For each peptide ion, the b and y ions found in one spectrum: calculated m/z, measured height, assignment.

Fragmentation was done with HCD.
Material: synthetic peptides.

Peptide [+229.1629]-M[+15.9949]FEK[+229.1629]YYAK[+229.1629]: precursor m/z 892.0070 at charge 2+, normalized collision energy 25
376.276 = 100% [y1]
377.206 = 53% [b1]
447.313 = 66% [y2]
565.852 = 59% [y5++]
610.376 = 60% [y3]
653.317 = 33% [b3]
703.908 = 37% [y7++]
704.373 = 39% [b7++]
773.440 = 50% [y4]
1010.575 = 42% [b4]
1130.697 = 73% [y5]
1173.638 = 27% [b5]
1259.740 = 28% [y6]
1406.808 = 53% [y7]
1407.738 = 46% [b7]

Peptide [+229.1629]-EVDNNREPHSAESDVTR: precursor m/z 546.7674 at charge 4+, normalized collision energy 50
175.119 = 100% [y1]
276.167 = 20% [y2]
359.213 = 69% [b1]
375.235 = 54% [y3]
458.281 = 37% [b2]
479.251 = 59% [b6++]
490.262 = 15% [y4]
543.773 = 49% [b7++]
573.308 = 70% [b3]
577.294 = 34% [y5]
592.299 = 40% [b8++]
687.351 = 23% [b4]
704.344 = 5% [b10++]
706.337 = 18% [y6]
777.374 = 10% [y7]
801.394 = 18% [b5]
864.406 = 16% [y8]

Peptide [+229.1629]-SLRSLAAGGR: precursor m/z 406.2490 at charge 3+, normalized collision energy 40
175.119 = 59% [y1]
180.603 = 1% [y4++]
216.122 = 3% [y5++]
232.140 = 6% [y2]
289.162 = 44% [y3]
293.697 = 42% [b3++]
317.202 = 49% [b1]
337.213 = 13% [b4++]
360.199 = 85% [y4]
393.755 = 11% [b5++]
394.230 = 4% [y8++]
429.274 = 27% [b6++]
430.286 = 36% [b2]
431.236 = 100% [y5]
464.793 = 10% [b7++]
493.303 = 16% [b8++]
521.814 = 15% [b9++]
544.320 = 22% [y6]
586.387 = 1% [b3]
631.352 = 37% [y7]
673.419 = 1% [b4]

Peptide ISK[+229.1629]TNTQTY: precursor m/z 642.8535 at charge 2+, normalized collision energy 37
182.081 = 57% [y1]
201.123 = 10% [b2]
283.129 = 44% [y2]
330.218 = 3% [b4++]
387.240 = 6% [b5++]
437.763 = 17% [b6++]
501.793 = 3% [b7++]
552.317 = 4% [b8++]
558.381 = 49% [b3]
659.429 = 42% [b4]
773.472 = 100% [b5]
874.520 = 47% [b6]
1002.578 = 27% [b7]
1084.584 = 3% [y7]
1171.616 = 6% [y8]

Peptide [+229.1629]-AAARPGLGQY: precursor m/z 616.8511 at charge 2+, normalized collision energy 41
182.081 = 14% [y1]
301.207 = 36% [b1]
310.140 = 6% [y2]
367.161 = 3% [y3]
372.244 = 44% [b2]
377.232 = 6% [b6++]
433.774 = 5% [b7++]
443.282 = 42% [b3]
462.285 = 11% [b8++]
480.245 = 2% [y4]
526.314 = 12% [b9++]
537.267 = 2% [y5]
599.383 = 6% [b4]
634.320 = 100% [y6]
790.421 = 9% [y7]
861.458 = 14% [y8]
923.562 = 5% [b8]
932.495 = 33% [y9]

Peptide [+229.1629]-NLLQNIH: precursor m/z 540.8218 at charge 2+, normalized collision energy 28
156.077 = 100% [y1]
269.161 = 11% [y2]
344.213 = 2% [b1]
383.204 = 6% [y3]
457.297 = 9% [b2]
511.262 = 2% [y4]
570.381 = 19% [b3]
698.440 = 18% [b4]
812.483 = 49% [b5]
925.567 = 49% [b6]

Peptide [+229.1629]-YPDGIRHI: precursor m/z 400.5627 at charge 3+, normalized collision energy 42
132.102 = 8% [y1]
269.161 = 15% [y2]
298.187 = 1% [y5++]
393.234 = 100% [b1]
425.262 = 12% [y3]
466.264 = 6% [b6++]
490.286 = 1% [b2]
538.346 = 2% [y4]
595.367 = 13% [y5]
605.313 = 19% [b3]
662.335 = 11% [b4]
710.394 = 5% [y6]
775.419 = 3% [b5]

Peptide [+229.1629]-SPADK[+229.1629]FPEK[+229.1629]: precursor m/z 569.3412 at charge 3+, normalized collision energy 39
301.689 = 4% [y3++]
317.202 = 81% [b1]
376.276 = 45% [y1]
479.292 = 23% [b5++]
485.292 = 6% [b3]
505.318 = 13% [y2]
552.826 = 31% [b6++]
553.852 = 100% [y5++]
600.319 = 69% [b4]
602.371 = 93% [y3]
611.366 = 9% [y6++]
646.884 = 5% [y7++]
665.874 = 10% [b8++]
695.411 = 67% [y8++]
749.440 = 20% [y4]
957.577 = 2% [b5]
1104.645 = 2% [b6]

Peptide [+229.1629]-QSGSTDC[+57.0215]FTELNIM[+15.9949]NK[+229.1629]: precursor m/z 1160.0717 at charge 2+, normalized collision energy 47
358.229 = 100% [b1]
376.276 = 49% [y1]
445.261 = 37% [b2]
490.319 = 30% [y2]
502.282 = 30% [b3]
589.314 = 32% [b4]
690.362 = 11% [b5]
805.389 = 66% [b6]
965.420 = 19% [b7]
1112.488 = 6% [b8]
1213.536 = 6% [b9]
1342.578 = 5% [b10]

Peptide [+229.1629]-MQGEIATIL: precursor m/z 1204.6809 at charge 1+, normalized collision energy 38
361.211 = 38% [b1]
489.269 = 26% [b2]
546.291 = 20% [b3]
675.333 = 100% [b4]
788.417 = 31% [b5]
859.455 = 25% [b6]
960.502 = 10% [b7]

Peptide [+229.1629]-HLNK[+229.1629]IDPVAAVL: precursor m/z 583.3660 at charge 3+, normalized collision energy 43
132.102 = 4% [y1]
231.170 = 4% [y2]
297.682 = 4% [b3++]
367.229 = 8% [b1]
476.311 = 12% [b4++]
480.313 = 3% [b2]
532.853 = 7% [b5++]
590.366 = 100% [b6++]
594.356 = 1% [b3]
638.893 = 7% [b7++]
688.427 = 12% [b8++]
723.945 = 7% [b9++]
759.464 = 1% [b10++]

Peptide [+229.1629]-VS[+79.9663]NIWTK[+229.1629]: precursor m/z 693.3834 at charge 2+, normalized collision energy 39
329.239 = 50% [b1]
376.276 = 100% [y1]
477.323 = 65% [y2]
663.403 = 64% [y3]
723.364 = 4% [b4]
776.487 = 15% [y4]
890.530 = 11% [y5]

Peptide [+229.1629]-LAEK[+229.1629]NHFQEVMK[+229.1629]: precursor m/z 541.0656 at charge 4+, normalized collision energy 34
343.254 = 8% [b1]
376.276 = 48% [y1]
384.569 = 22% [b6+++]
414.291 = 4% [b2]
433.592 = 8% [b7+++]
450.800 = 12% [b4++]
476.278 = 16% [b8+++]
507.316 = 52% [y2]
507.821 = 100% [b5++]
519.293 = 22% [b9+++]
540.310 = 26% [y9+++]
543.334 = 6% [b3]
552.315 = 4% [b10+++]
576.351 = 58% [b6++]
606.385 = 28% [y3]
649.885 = 10% [b7++]
713.914 = 6% [b8++]
735.427 = 26% [y4]
863.486 = 14% [y5]
1010.554 = 2% [y6]

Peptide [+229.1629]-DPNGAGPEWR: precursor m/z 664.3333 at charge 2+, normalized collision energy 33
175.119 = 20% [y1]
345.197 = 100% [b1]
361.198 = 62% [y2]
492.238 = 2% [y9++]
556.293 = 5% [b3]
587.294 = 3% [y4]
613.314 = 6% [b4]
644.315 = 6% [y5]
684.351 = 14% [b5]
715.352 = 2% [y6]
741.373 = 14% [b6]
772.374 = 4% [y7]
886.417 = 2% [y8]
967.468 = 32% [b8]
983.469 = 71% [y9]
1153.548 = 3% [b9]